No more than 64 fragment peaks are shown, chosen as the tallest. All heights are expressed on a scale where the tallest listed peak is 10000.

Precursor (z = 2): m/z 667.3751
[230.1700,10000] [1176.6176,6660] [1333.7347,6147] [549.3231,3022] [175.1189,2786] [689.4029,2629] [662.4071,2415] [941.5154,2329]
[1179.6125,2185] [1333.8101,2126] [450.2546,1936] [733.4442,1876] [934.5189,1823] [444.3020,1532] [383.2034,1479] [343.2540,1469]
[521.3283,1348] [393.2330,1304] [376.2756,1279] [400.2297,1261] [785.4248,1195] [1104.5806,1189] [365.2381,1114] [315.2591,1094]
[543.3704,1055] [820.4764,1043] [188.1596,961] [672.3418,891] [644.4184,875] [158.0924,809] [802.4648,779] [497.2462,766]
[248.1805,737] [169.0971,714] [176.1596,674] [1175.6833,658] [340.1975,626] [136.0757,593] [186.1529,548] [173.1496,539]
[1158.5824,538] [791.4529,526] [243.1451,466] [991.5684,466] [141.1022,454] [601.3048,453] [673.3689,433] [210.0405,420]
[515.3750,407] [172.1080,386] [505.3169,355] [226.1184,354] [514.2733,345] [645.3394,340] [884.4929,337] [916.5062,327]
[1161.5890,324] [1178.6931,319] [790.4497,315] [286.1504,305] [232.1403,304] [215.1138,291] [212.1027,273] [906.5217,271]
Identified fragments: 175.1189 y1 +R; 444.3020 y3 +RI; 785.4248 y6 +EPD; 884.4929 y7 +V; 941.5154 y8 +G; 393.2330 b3 +RVH; 450.2546 b4 +G; 549.3231 b5 +V; 158.0924 y1-NH3; 365.2381 a3; 521.3283 a5; 1333.7347 p
Putative peptide: RVHGVEPDRIR [very high]
Modifications: none; Formula: C56H96N22O16; Mass error: -1.4 ppm; Matched intensity: 29%; Observed mass: 1332.736 Da

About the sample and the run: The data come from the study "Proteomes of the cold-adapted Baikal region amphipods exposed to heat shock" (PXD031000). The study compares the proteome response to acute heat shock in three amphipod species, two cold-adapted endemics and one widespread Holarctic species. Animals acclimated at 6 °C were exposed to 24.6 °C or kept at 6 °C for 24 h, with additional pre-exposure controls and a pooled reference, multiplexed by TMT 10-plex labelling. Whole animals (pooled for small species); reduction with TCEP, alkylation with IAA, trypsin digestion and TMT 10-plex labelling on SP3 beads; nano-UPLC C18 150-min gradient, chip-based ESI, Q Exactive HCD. Recorded for this sample: organism: Eulimnogammarus cyaneus; material: whole body; mixed conditions: heat shock (24.6 °C, 24 h), control 6 °C before and after exposition, pooled reference. Cleaved with trypsin. These spectra were measured on Q Exactive. Charge deconvolution was applied to those fragments whose charge was readable.